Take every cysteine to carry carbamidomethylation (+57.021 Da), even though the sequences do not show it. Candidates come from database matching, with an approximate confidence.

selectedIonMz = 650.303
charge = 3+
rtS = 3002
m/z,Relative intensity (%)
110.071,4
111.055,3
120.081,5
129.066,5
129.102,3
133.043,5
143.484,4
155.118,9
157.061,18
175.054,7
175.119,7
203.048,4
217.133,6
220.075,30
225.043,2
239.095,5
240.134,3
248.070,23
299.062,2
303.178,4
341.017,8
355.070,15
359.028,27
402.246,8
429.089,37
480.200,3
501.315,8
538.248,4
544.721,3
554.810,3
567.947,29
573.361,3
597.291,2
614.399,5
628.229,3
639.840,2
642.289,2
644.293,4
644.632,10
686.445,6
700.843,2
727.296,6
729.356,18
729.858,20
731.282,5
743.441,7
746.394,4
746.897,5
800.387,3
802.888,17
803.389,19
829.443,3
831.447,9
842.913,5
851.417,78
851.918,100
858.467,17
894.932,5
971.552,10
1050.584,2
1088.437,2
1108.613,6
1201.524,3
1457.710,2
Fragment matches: {"y1 +R": 175.119, "y2 +Q": 303.178, "y3 +V": 402.246, "y4 +V": 501.315, "y5 +I": 614.399, "y6 +E": 743.441, "y7 +D": 858.467, "y8 +L": 971.552, "y9 +H": 1108.613, "y9(2+)": 554.810, "y11(2+) +M[+31.9898]E": 700.843, "y12 +G": 1457.710, "y12(2+)": 729.356, "y13(2+) +F": 802.888, "y14(2+) +P": 851.417, "y14(3+)": 567.947, "y15(2+) +S": 894.932, "b2 +CS": 248.070, "a1": 133.043, "a2": 220.075, "prec-H2O(3+)": 644.293, "prec-NH3(3+)": 644.632, "internal-PFGM[+31.9898]EH": 731.282, "Imm-H": 110.071, "Imm-F": 120.081, "y12(2+) M+1": 729.858, "y13(2+) M+1": 803.389, "y14(2+) M+1": 851.918}
Proposed peptides:
  CSPFGM[+31.9898]EHLDEIVVQR (0.90)
Modified residues: dioxidation on M6
Molecular formula: C82H129N23O28S2
Theoretical neutral mass: 1947.8819 Da
Backbone bonds with an ion: 14 of 15
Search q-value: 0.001
Protein match: Mitotic chromosome and X-chromosome-associated protein mix-1 (mix-1, Q09591)
Order not fixed by the main ion series: M6-E7

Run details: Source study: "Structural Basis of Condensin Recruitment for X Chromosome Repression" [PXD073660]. Sample: Caenorhabditis elegans. Recombinant proteins cross-linked with 0.5 mM BS3, cross-linked bands excised from SDS-PAGE, in-gel trypsin digest; Vanquish Neo with 50 cm µPAC Neo column, 60 min gradient; Orbitrap Ascend DDA, stepped HCD. Enzyme used for proteolysis: trypsin. Measured on Orbitrap Ascend.